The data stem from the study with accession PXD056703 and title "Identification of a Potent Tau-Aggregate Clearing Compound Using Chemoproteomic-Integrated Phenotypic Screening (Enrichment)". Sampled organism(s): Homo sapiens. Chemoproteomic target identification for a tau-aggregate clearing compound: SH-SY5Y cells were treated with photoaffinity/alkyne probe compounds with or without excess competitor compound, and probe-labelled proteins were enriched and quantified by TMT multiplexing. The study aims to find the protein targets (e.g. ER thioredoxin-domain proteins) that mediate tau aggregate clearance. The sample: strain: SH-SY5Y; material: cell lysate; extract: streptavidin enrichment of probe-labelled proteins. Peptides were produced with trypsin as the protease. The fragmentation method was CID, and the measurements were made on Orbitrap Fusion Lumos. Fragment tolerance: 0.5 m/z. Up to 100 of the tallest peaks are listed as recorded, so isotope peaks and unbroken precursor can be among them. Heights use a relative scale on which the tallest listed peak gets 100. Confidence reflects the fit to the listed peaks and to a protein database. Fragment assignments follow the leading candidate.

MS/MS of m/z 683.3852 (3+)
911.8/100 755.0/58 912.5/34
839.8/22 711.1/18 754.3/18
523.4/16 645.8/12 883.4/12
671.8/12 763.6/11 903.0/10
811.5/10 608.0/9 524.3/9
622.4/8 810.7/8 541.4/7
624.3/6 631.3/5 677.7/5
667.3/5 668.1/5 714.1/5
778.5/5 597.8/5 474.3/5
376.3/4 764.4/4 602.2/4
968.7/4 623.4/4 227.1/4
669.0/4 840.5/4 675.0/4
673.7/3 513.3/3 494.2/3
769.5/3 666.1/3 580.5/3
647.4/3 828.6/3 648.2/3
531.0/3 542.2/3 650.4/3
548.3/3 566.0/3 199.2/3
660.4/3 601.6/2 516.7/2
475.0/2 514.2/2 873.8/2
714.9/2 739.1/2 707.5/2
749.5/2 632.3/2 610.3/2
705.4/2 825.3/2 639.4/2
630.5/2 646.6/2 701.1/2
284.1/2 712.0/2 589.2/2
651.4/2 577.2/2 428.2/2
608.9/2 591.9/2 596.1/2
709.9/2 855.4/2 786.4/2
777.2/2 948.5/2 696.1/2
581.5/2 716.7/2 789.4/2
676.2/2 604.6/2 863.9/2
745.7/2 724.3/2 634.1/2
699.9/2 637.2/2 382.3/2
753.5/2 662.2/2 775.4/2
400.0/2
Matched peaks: 376.3 y_1 | 523.4 y_2 | 622.4 y_3 | 711.1 y_11^2 | 839.8 y_14^2 | 883.4 y_15^2 | 911.8 y_16^2 | 645.8 y_17^3 | 227.1 b_2 | 284.1 b_3 | 541.4 b_6 | 763.6 b_16^2 | 754.3 y_12^2 or b_16-18^2
First choice: ILGSGISSSSVLHGMVFK[TMT6plex]
Match probability: 99%
Other candidates: none in contention
Modified residues: a TMT 6/10/11-plex tag on K18
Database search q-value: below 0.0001
Source protein: T-complex protein 1 subunit theta (CCT8, P50990)
Protein's organism: Homo sapiens
Order not shown by the fragments: G5-I6, S8-M15